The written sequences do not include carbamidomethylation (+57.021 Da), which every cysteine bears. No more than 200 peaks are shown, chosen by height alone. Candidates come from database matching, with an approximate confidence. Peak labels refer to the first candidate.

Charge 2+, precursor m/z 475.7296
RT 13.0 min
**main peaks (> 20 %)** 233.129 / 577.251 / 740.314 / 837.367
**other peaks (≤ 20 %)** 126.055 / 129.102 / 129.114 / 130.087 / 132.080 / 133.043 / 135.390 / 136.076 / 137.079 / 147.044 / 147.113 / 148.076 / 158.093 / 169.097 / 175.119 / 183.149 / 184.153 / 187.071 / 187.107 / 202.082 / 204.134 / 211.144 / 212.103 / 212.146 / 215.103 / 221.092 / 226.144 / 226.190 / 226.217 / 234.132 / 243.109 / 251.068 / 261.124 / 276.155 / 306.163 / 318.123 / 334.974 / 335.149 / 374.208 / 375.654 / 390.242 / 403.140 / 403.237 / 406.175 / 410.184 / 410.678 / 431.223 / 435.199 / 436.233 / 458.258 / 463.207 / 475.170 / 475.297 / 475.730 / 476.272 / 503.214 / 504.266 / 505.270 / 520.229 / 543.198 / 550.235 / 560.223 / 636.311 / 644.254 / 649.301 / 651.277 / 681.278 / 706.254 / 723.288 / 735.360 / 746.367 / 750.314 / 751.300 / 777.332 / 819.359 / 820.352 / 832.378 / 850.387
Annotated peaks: 740.314 [y6], 837.367 [y7], 577.251 [y5], 233.129 [int(PY-28)], 183.149 [a2], 136.076 [immonium Y], 211.144 [b2], 261.124 [int(PY)], 520.229 [y4], 175.119 [y1], 475.730 [parent^2+], 234.132 [int(PY-28) isotope], 723.288 [y6-17], 560.223 [y5-17], 335.149 [y2], 318.123 [y2-17], 463.207 [y3], 158.093 [y1-17], 137.079 [immonium Y isotope], 221.092 [int(YG)], 184.153 [a2 isotope], 406.175 [int(YGGQ)], 374.208 [b3], 243.109 [int(GGQ)], 133.043 [immonium C(cam)], 212.146 [b2 isotope], 403.140 [int(GGQC)], 410.678 [y7-17^2+], 129.114 [immonium R]
Proposed sequence: LPYGGQCR (99%)
PTMs: only the fixed ones; Elemental formula: C40H63N13O12S; Matched intensity: 89%; Bond coverage: 7 of 7; Precursor neutral mass: 949.445 Da; Stretches of unproven order: none

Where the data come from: The sample material stems from Homo sapiens. The study compares the glomerular proteome of two forms of C3 glomerulopathy, dense deposit disease and C3 glomerulonephritis, to explain why deposits appear dense only in dense deposit disease. Glomeruli were laser-microdissected from kidney biopsies of patient cases and controls and analysed by label-free LC-MS/MS. Proteins were digested with trypsin.